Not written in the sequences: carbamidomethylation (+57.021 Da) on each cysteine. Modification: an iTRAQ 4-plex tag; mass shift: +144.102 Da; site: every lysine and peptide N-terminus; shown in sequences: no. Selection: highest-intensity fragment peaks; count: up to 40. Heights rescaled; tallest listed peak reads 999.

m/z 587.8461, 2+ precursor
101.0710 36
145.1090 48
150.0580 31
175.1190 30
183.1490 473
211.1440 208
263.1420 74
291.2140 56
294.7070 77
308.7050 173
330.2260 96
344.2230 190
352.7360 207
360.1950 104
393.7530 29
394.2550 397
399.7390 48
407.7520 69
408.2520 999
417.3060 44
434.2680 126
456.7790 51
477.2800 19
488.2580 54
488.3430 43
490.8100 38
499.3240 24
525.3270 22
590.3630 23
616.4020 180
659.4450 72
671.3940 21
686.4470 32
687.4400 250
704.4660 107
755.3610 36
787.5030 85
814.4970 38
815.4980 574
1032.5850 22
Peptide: KAQAQPIM
Match probability: 0.99
Close rivals: n/a
Precursor mass error: -0.6 ppm; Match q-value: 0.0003; Taxon: Mus musculus; Order not fixed by the main ion series: none
Peak identities:
101.0710 36 imm Q
145.1090 48 intact tag
150.0580 31 y1
175.1190 30 unknown
183.1490 473 internal PI-CO
211.1440 208 internal PI
263.1420 74 y2
291.2140 56 unknown
294.7070 77 unknown
308.7050 173 unknown
330.2260 96 unknown
344.2230 190 b4++
352.7360 207 unknown
360.1950 104 y3
393.7530 29 unknown
394.2550 397 unknown
399.7390 48 b5-NH3++
407.7520 69 unknown
408.2520 999 b5++
417.3060 44 b1
434.2680 126 unknown
456.7790 51 b6++
477.2800 19 unknown
488.2580 54 y4
488.3430 43 b2
490.8100 38 unknown
499.3240 24 unknown
525.3270 22 unknown
590.3630 23 unknown
616.4020 180 b3
659.4450 72 a4
671.3940 21 unknown
686.4470 32 unknown
687.4400 250 b4
704.4660 107 unknown
755.3610 36 unknown
787.5030 85 a5
814.4970 38 unknown
815.4980 574 b5
1032.5850 22 unknown

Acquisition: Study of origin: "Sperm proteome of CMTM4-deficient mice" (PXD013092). Sample: Mus musculus. The sample: material: sperm; itraq mix: Cmtm4 knockout and wild type. The proteins underwent trypsin digestion. The peptides were measured on Q Exactive.